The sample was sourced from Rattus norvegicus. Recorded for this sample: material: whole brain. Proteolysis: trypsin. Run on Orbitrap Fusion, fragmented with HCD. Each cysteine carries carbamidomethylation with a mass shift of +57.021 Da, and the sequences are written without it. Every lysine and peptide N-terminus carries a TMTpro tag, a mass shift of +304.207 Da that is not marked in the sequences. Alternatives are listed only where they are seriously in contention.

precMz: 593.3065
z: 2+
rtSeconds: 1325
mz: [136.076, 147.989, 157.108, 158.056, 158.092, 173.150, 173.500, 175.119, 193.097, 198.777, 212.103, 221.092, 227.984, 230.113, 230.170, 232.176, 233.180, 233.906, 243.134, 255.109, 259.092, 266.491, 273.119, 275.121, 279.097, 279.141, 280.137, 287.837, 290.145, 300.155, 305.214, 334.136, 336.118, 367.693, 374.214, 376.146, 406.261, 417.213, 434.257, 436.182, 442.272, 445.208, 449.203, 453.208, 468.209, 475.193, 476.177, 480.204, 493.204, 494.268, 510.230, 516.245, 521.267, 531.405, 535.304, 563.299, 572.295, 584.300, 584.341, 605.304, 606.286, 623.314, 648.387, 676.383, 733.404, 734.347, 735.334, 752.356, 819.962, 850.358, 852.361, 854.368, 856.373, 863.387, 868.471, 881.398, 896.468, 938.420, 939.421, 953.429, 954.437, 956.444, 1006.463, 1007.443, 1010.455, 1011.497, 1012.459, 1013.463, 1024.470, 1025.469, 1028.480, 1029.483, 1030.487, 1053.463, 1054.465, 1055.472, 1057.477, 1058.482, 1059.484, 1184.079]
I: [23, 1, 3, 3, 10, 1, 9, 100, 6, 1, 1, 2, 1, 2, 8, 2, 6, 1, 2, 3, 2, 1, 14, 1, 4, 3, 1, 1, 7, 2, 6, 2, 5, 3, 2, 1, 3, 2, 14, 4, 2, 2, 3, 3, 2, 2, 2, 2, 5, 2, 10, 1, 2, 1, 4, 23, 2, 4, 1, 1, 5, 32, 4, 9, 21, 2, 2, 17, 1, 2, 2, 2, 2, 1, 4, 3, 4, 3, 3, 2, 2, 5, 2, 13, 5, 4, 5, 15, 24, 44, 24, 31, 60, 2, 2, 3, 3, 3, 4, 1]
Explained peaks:
* 175.119 = y1 +R
* 290.145 = y2 +D
* 453.208 = y3 +Y
* 510.230 = y4 +G
* 623.314 = y5 +L
* 752.356 = y6 +E
* 434.257 = b1 +E
* 563.299 = b2 +E
* 676.383 = b3 +L
* 733.404 = b4 +G
* 896.468 = b5 +Y
* 1011.497 = b6 +D
* 157.108 = y1-H2O
* 158.092 = y1-NH3
* 273.119 = y2-NH3
* 436.182 = y3-NH3
* 493.204 = y4-NH3
* 605.304 = y5-H2O
* 606.286 = y5-NH3
* 734.347 = y6-H2O
* 735.334 = y6-NH3
* 406.261 = a1
* 535.304 = a2
* 648.387 = a3
* 868.471 = a5
* 584.300 = parent-H2O++
* 193.097 = internal-GY-CO
* 221.092 = internal-GY
* 243.134 = internal-EL
* 279.097 = internal-YD
* 300.155 = internal-ELG
* 336.118 = internal-GYD
* 449.203 = internal-LGYD
* 136.076 = Imm-Y
* 305.214 = whole tag
Leading candidate: EELGYDR (confidence 0.99)
Mods: only the fixed ones | Formula: C45[13C]7H81N11[15N]2O18 | Calculated mass: 1184.5998 Da | Mass error: -1.1 ppm | Intensity explained: 51% | Bond coverage: 6 of 6 | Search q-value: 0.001 | Source protein: Modulator of VRAC current 1 (Mlc1, D4ABB2) | Organism: Rattus norvegicus | Precursor neutral mass: 1184.598 Da | Residues the ladder does not order: none